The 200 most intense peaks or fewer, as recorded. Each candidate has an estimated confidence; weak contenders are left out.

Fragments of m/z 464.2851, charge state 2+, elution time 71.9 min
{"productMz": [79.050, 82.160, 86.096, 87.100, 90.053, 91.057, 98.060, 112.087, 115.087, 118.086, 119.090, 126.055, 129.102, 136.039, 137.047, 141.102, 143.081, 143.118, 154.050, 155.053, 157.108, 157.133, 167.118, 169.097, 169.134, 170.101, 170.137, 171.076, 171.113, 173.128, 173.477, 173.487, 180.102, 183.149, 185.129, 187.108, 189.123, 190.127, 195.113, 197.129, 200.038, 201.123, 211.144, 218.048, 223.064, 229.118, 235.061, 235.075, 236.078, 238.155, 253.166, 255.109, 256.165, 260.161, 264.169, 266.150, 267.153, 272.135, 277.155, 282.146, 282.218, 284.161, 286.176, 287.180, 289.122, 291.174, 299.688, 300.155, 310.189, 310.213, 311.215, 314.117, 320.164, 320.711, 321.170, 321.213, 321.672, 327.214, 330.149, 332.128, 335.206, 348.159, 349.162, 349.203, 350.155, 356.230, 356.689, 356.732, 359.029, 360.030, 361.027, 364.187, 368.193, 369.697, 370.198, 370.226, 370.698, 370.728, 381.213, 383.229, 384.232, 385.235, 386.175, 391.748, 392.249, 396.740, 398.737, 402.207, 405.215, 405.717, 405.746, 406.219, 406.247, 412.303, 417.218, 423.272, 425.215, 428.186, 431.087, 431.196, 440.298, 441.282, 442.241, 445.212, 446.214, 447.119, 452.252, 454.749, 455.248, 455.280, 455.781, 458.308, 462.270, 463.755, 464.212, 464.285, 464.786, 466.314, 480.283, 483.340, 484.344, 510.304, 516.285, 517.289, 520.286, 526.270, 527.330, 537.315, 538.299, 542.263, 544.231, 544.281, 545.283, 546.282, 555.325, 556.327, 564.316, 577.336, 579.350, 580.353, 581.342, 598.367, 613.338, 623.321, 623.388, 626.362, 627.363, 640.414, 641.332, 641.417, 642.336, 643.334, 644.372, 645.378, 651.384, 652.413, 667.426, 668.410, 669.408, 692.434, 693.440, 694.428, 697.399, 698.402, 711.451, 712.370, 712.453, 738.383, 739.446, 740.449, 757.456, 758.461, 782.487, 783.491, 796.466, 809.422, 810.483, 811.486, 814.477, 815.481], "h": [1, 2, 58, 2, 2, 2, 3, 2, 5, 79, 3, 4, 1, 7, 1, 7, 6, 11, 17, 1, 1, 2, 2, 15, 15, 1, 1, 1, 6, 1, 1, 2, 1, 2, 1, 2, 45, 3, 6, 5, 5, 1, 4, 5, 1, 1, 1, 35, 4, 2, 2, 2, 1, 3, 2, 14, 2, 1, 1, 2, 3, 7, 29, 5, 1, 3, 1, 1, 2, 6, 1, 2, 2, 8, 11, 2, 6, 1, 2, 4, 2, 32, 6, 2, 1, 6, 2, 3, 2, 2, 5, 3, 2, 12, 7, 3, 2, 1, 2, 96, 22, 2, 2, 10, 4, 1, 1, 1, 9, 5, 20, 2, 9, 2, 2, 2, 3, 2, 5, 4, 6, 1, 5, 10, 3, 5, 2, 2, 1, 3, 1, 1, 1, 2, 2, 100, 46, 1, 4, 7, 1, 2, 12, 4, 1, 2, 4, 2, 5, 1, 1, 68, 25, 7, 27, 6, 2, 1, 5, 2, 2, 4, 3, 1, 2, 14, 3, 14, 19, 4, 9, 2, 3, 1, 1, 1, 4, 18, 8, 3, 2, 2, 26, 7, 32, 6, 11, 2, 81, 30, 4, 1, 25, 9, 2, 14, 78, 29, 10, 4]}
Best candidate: LGIRDLAAV
Confidence: very strong
Close rivals: n/a
Theoretical neutral mass: 926.5549 Da
Matched intensity: 50%
Protein match: Fatty acid synthase (FASN, P49327)
Protein positions: 2135-2143
Species: Homo sapiens
Precursor neutral mass: 926.556 Da
Stretches of unproven order: none
Labelled peaks: {"118.086": "y1", "189.123": "y2", "260.161": "y3", "644.372": "y6", "757.456": "y7", "814.477": "y8", "171.113": "b2", "440.298": "b4", "555.325": "b5", "668.410": "b6", "739.446": "b7", "370.226": "b7^2+", "810.483": "b8", "405.746": "b8^2+", "626.362": "y6-H2O", "796.466": "y8-H2O", "398.737": "y8-H2O^2+", "423.272": "b4-NH3", "537.315": "b5-H2O", "538.299": "b5-NH3", "651.384": "b6-NH3", "396.740": "b8-H2O^2+", "143.118": "a2", "412.303": "a4", "527.330": "a5", "640.414": "a6", "711.451": "a7", "782.487": "a8", "455.280": "prec-H2O^2+", "464.285": "prec^2+", "256.165": "int LAA", "300.155": "int DLA", "327.214": "int GIR", "442.241": "int GIRD", "86.096": "imm(L/I)", "112.087": "imm(R-NH3)", "87.100": "imm(L/I) M+1", "119.090": "y1 M+1", "190.127": "y2 M+1", "370.728": "b7^2+ M+1", "406.247": "b8^2+ M+1", "455.781": "prec-H2O^2+ M+1", "464.786": "prec^2+ M+1", "556.327": "b5 M+1", "627.363": "y6-H2O M+1", "641.417": "a6 M+1", "645.378": "y6 M+1", "669.408": "b6 M+1", "712.453": "a7 M+1", "740.449": "b7 M+1", "758.461": "y7 M+1", "783.491": "a8 M+1", "811.486": "b8 M+1", "815.481": "y8 M+1"}
Apparently also in the isolation window: SM[Oxidation]LPVPPAV (2+), giving b2 235.075, y3 286.176, b3 348.159, y4 383.229, b4 445.212, b5 544.281, y6 579.350, b6 641.332, y7 692.434, b7 738.383, b8 809.422

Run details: The sample originates from Homo sapiens. Undigested sample; no protease applied. The measurements used Orbitrap Fusion as the mass spectrometer and HCD for fragmentation.